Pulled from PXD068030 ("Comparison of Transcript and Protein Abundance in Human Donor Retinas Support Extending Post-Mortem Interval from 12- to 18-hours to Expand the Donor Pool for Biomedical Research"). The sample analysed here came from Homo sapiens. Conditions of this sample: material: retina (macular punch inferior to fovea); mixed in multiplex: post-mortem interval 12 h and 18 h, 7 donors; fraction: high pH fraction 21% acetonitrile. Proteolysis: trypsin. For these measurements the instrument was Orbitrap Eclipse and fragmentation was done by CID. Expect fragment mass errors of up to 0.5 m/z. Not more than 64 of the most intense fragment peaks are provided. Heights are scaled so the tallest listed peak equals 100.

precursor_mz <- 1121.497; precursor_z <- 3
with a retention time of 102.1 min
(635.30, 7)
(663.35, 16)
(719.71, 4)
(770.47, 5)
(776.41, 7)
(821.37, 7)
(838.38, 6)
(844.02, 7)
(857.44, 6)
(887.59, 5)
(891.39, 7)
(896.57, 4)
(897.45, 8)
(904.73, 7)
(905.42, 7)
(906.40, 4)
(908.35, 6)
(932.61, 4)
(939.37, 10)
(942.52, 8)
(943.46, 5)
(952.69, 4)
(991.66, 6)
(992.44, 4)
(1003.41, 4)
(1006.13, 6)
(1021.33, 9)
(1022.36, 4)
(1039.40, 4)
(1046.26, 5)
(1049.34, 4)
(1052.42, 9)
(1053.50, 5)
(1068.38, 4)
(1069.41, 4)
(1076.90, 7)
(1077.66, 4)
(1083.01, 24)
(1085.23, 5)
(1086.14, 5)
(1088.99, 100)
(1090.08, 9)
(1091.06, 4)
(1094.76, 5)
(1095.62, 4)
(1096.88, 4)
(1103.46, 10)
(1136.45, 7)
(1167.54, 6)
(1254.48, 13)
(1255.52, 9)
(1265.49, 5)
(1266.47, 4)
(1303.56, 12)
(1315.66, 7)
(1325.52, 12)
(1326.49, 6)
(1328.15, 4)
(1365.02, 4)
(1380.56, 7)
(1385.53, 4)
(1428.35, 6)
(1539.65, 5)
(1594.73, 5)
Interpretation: (tmtpro)-ASGDGESLDEDS(ph)EFTLASDFEIGHFFR
Estimated probability: 0.95
Modified residues: a TMTpro tag on the N-terminus and phosphorylation on S12
Elemental formula: C138[13C]7H210N33[15N]2O55P
Monoisotopic mass: 3361.4625 Da
Intensity explained: 55%
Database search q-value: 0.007
Source protein: Nucleosome assembly protein 1-like 4 (NAP1L4, Q99733)
Position in protein: 298-324
Observed mass: 3361.469 Da
Residues whose order the peaks leave open: A1-D4, G5-E6, S7-L8, S12-E13, T15-L16, G23-F26
Peak assignments: y5 663.35, y6 776.41, y7 905.42, y8 1052.42, y9 1167.54, y10 1254.48, y11 1325.52, y13 1539.65, y13++ 770.47, y14++ 844.02, b4 635.30, b6 821.37, b8 1021.33, b9 1136.45, b10 1265.49, b11 1380.56, b26++ 1594.73, y23-H3PO4++ 1315.66, b8-H2O 1003.41, b17-H3PO4++ 1006.13, precursor-H3PO4+++ 1088.99, y7 13C 906.40, b8 13C 1022.36, y8 13C 1053.50, y10 13C 1255.52, b10 13C 1266.47, y11 13C 1326.49